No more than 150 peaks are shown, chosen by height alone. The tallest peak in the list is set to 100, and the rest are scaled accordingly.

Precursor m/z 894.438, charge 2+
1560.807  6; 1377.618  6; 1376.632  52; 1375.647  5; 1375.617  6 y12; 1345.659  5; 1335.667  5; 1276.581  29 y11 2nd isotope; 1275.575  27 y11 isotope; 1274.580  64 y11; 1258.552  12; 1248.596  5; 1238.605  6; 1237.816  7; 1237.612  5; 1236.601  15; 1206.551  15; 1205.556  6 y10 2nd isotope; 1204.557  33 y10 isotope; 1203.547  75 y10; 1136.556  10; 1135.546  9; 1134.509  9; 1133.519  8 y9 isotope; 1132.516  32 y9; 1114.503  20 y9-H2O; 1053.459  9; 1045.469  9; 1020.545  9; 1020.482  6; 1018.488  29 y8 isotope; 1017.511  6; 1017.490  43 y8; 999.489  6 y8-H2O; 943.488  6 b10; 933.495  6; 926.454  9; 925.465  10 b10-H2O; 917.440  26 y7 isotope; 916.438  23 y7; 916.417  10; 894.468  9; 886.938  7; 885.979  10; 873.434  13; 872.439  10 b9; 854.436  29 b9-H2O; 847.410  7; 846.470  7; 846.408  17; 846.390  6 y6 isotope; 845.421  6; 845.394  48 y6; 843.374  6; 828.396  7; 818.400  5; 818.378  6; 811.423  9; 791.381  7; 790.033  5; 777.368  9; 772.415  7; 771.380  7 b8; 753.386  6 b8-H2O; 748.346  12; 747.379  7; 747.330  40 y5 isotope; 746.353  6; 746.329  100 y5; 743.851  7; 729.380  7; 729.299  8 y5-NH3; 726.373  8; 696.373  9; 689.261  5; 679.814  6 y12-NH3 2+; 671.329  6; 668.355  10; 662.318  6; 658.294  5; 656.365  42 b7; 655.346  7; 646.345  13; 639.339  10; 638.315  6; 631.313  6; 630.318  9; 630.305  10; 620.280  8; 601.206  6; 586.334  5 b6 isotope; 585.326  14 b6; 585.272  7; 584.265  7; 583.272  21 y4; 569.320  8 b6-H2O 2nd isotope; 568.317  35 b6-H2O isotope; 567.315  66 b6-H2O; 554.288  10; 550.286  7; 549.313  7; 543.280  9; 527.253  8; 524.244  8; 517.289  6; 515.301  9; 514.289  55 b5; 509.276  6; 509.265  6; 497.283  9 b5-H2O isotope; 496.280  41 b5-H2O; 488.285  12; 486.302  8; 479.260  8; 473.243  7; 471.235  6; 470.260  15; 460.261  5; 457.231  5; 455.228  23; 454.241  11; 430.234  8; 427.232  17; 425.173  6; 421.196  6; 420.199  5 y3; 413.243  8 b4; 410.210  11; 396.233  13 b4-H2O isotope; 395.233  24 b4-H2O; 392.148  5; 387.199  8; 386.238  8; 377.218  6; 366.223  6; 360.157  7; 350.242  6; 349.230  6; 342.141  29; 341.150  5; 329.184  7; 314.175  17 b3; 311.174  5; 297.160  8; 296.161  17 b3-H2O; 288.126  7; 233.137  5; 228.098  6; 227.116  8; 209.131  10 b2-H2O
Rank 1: (+26)-LSSVTAADTAVYYC(pam)AR
Match confidence: 0.85
Modified residues: an acetaldehyde adduct on the N-terminus and propionamide on C14
Monoisotopic mass: 1786.8560 Da
Intensity explained: 55%
Bonds covered: 11 of 15
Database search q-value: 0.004
Observed mass: 1786.861 Da

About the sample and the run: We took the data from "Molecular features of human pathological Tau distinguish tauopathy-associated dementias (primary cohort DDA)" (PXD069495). The analysed material came from Homo sapiens. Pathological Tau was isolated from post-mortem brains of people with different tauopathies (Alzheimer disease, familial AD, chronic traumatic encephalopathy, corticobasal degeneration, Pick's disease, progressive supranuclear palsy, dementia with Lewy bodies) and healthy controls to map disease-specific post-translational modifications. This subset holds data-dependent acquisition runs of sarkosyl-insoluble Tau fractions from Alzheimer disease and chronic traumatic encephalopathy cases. Digestion of the proteins employed trypsin. The instrument in this experiment was timsTOF Pro.